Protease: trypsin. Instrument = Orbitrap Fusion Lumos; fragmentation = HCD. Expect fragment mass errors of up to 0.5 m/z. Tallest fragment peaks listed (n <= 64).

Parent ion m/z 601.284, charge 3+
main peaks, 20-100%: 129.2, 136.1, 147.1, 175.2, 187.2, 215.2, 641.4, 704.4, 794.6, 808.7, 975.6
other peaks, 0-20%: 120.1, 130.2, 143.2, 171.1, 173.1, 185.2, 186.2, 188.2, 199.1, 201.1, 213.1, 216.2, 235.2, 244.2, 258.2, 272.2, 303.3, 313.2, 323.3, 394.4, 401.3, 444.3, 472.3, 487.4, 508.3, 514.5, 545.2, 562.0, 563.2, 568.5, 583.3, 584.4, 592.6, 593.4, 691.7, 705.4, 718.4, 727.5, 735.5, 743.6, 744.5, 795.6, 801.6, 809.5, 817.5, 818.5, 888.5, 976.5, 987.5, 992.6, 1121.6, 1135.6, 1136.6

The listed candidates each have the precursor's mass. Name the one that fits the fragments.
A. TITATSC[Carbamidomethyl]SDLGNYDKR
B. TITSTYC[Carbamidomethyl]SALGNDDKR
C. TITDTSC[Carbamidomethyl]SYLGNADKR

Answer B: TITSTYC[Carbamidomethyl]SALGNDDKR. Totals of matched b and y ions: 6 for A, 12 for B and 6 for C.

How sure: 99%
Peak identities: a2+ (187.2); y14++ (794.6); immonium Y (136.1); y6+ (704.4); b2+ (215.2); y9+ (975.6); y1+ (175.2); y2+ (303.3); y7+ (817.5); y10+ (1135.6); y9+ iso1 (976.5); y8+ (888.5); y6+ iso1 (705.4); y10+ iso1 (1136.6); y10++ (568.5); y3-NH3+ (401.3); y7+ iso1 (818.5)